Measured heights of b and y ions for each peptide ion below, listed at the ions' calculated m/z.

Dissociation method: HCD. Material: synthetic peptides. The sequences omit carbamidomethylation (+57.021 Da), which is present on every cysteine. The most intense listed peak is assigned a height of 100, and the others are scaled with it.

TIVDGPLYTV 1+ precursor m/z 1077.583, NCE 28
960.504: 32 b9,
863.451: 25 y8,
859.456: 61 b8,
764.383: 18 y7,
696.393: 70 b7,
649.356: 53 y6,
592.334: 100 y5,
583.309: 25 b6,
486.256: 21 b5,
429.234: 10 b4,
382.197: 26 y3,
314.207: 10 b3,
215.139: 26 b2

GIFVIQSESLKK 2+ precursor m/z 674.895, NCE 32
1178.678: 22 y10,
1031.609: 37 y9,
932.541: 100 y8,
819.457: 52 y7,
691.398: 39 y6,
646.385: 2 y11²⁺,
604.366: 6 y5,
589.843: 31 y10²⁺,
530.334: 5 b5,
516.308: 11 y9²⁺,
475.324: 10 y4,
466.774: 16 y8²⁺,
417.250: 33 b4,
410.232: 1 y7²⁺,
388.292: 4 y3,
318.181: 89 b3,
275.208: 11 y2,
171.113: 20 b2,
147.113: 14 y1

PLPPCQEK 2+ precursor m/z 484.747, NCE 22
871.434: 1 y7,
822.381: 1 b7,
758.350: 97 y6,
661.297: 6 y5,
436.221: 2 y7²⁺,
379.679: 100 y6²⁺,
308.197: 1 b3,
211.144: 44 b2,
147.113: 1 y1

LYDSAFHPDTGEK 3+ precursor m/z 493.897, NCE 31
1203.528: 3 y11,
1088.501: 6 y10,
1001.469: 6 y9,
931.431: 5 b8,
930.432: 16 y8,
783.363: 31 y7,
683.799: 41 y12²⁺,
646.304: 100 y6,
602.767: 37 b11²⁺,
602.267: 72 y11²⁺,
550.251: 2 b5,
549.251: 7 y5,
544.754: 33 y10²⁺,
501.238: 9 y9²⁺,
466.219: 4 b8²⁺,
465.719: 9 y8²⁺,
434.225: 34 y4,
392.185: 18 y7²⁺,
392.182: 18 b3,
333.177: 4 y3,
323.656: 3 y6²⁺,
277.155: 9 b2,
276.155: 3 y2,
147.113: 14 y1

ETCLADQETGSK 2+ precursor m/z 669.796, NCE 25
1209.542: 1 y11,
1192.479: 1 b11,
1108.494: 14 y10,
1048.425: 1 b9,
948.463: 29 y9,
947.378: 1 b8,
835.379: 100 y8,
764.342: 63 y7,
690.276: 2 b6,
649.315: 16 y6,
605.274: 6 y11²⁺,
575.249: 5 b5,
554.751: 43 y10²⁺,
521.257: 9 y5,
504.212: 7 b4,
474.735: 2 y9²⁺,
418.193: 1 y8²⁺,
392.214: 15 y4,
391.128: 19 b3,
291.166: 13 y3,
234.145: 3 y2,
231.098: 9 b2,
147.113: 5 y1

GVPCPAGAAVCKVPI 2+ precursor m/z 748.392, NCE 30
1339.686: 4 y13,
1267.629: 18 b13,
1168.560: 2 b12,
1082.603: 16 y11,
914.513: 2 y9,
880.435: 2 b10,
786.454: 1 y7,
715.417: 1 y6,
670.347: 37 y13²⁺,
634.318: 2 b13²⁺,
621.820: 2 y12²⁺,
582.270: 1 b6,
541.805: 7 y11²⁺,
414.181: 3 b4,
328.223: 4 y3,
229.155: 100 y2,
157.097: 2 b2

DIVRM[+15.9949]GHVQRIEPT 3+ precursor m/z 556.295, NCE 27
842.473: 26 y7,
825.404: 9 b7,
743.405: 32 y6,
725.883: 100 b12²⁺,
719.883: 27 y12²⁺,
670.349: 7 y11²⁺,
661.362: 9 b11²⁺,
631.323: 1 b5,
615.346: 7 y5,
604.819: 7 b10²⁺,
526.769: 5 b9²⁺,
518.780: 1 y9²⁺,
490.270: 4 y8²⁺,
462.740: 12 b8²⁺,
421.740: 5 y7²⁺,
413.205: 42 b7²⁺,
346.161: 2 y3,
328.187: 1 b3,
229.118: 10 b2,
217.118: 78 y2,
120.066: 4 y1

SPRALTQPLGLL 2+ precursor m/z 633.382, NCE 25
1134.663: 7 b11,
1021.579: 64 b10,
964.557: 35 b9,
851.473: 1 b8,
754.421: 92 b7,
741.451: 2 y7,
640.403: 4 y6,
626.362: 8 b6,
567.835: 67 b11²⁺,
525.314: 7 b5,
512.344: 56 y5,
511.293: 100 b10²⁺,
482.782: 19 b9²⁺,
426.240: 24 b8²⁺,
415.292: 1 y4,
412.230: 2 b4,
377.714: 8 b7²⁺,
341.193: 2 b3,
302.207: 10 y3,
245.186: 15 y2,
132.102: 3 y1

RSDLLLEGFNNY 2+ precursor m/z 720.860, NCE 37
1259.638: 3 b11,
1145.595: 19 b10,
1082.552: 1 y9,
1031.552: 18 b9,
884.484: 65 b8,
827.462: 64 b7,
698.420: 68 b6,
585.336: 100 b5,
573.301: 1 b10²⁺,
472.251: 47 b4,
442.745: 1 b8²⁺,
414.235: 3 b7²⁺,
410.167: 2 y3,
359.167: 71 b3,
349.713: 3 b6²⁺,
296.124: 13 y2,
244.140: 6 b2,
182.081: 17 y1

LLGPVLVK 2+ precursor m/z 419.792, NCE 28
725.492: 28 y7,
612.408: 100 y6,
593.402: 1 b6,
555.386: 6 y5,
480.318: 2 b5,
458.334: 1 y4,
363.250: 2 y7²⁺,
359.265: 5 y3,
306.708: 2 y6²⁺,
284.197: 2 b3,
278.197: 2 y5²⁺,
246.181: 4 y2,
227.175: 17 b2,
147.113: 3 y1

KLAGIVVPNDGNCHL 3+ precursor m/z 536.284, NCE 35
926.378: 54 y8,
829.326: 31 y7,
715.283: 24 y6,
681.466: 43 b7,
600.256: 21 y5,
582.397: 100 b6,
543.234: 3 y4,
483.329: 38 b5,
463.693: 62 y8²⁺,
429.191: 10 y3,
370.245: 4 b4,
313.223: 9 b3,
269.161: 25 y2,
242.186: 6 b2,
132.102: 26 y1